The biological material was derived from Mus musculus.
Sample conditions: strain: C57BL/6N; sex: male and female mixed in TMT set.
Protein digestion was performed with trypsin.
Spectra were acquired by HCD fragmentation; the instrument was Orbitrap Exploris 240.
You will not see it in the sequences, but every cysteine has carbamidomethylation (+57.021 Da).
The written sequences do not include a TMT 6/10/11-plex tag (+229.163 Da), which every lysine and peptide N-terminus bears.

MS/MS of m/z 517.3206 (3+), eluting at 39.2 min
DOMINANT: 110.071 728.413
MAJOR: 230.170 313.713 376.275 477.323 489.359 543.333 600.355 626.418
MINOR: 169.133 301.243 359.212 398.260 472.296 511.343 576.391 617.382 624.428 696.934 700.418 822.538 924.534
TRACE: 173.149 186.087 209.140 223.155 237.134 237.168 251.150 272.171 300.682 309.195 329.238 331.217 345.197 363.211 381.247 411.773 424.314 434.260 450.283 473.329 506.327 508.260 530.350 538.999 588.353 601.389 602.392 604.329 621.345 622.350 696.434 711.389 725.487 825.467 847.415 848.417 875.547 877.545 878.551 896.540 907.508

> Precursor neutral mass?
By the relation M = (m/z − 1.00728) × 3, M is 1548.940 Da.

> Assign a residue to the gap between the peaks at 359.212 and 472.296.
With a residue mass of 113.084, leucine or isoleucine (L/I) matches the gap of 113.084.

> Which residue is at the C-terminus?
Lysine, i.e. K.

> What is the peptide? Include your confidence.
ELAGQPVHLK (confident, 99%)

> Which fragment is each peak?
  110.071 imm. H
  186.087 GQ internal
  209.140 VH-CO internal
  223.155 HL-CO internal
  230.170 cleaved tag
  237.134 VH internal
  251.150 HL internal
  313.713 y3²⁺
  331.217 a1
  359.212 b1
  376.275 y1
  411.773 y5²⁺
  472.296 b2
  489.359 y2
  543.333 b3
  600.355 b4
  626.418 y3
  700.418 a5
  711.389 b5-NH3
  725.487 y4
  728.413 b5
  822.538 y5
  825.467 b6
  896.540 a7
  907.508 b7-NH3
  924.534 b7

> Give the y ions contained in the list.
y1, y2, y3, y4 and y5.

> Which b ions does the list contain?
b1, b2, b3, b4, b5, b6 and b7.